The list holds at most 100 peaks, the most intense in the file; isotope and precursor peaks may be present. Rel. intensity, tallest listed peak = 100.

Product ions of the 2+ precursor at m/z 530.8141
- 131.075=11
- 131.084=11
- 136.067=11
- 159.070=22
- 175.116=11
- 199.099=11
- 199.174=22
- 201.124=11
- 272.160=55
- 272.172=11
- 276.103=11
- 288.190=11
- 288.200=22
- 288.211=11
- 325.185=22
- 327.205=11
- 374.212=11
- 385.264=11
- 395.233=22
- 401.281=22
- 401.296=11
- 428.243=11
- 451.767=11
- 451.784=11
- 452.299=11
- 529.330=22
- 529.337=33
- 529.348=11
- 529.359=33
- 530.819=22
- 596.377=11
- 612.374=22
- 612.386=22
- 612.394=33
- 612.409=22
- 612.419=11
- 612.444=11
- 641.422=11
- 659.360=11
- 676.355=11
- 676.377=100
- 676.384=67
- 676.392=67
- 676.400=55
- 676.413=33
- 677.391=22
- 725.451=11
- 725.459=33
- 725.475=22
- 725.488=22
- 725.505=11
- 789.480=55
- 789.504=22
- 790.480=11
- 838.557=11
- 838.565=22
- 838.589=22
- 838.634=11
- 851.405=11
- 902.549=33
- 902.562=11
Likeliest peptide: SALIM[Oxidation]QLLR
Probability: 0.98
Modified residues: oxidation on M5 | Formula: C46H85N13O13S | Calculated mass: 1059.6111 Da | Error: +2.4 ppm | Cleavages seen: 6 of 8 | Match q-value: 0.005 | Measured neutral mass: 1059.614 Da | Termini: one end was not made by the enzyme
Annotated peaks: y1 = 175.116 | b3 = 272.160 | y2 = 288.200 | int. LIM[Oxidation] = 374.212 | y6++ = 395.233 | y3 = 401.281 | y7++ = 451.784 | y5-NH3 = 659.360 | y5 = 676.384 | y6-CH4SO = 725.459 | y6 = 789.480 | y6 M+1 = 790.480 | y7 = 902.549

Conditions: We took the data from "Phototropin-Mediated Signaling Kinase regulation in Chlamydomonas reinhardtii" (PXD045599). The sample was sourced from Chlamydomonas reinhardtii. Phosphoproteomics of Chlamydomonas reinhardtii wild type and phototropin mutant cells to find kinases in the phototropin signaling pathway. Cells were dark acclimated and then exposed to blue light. Peptides were generated by digestion with trypsin. MS used: TripleTOF 5600.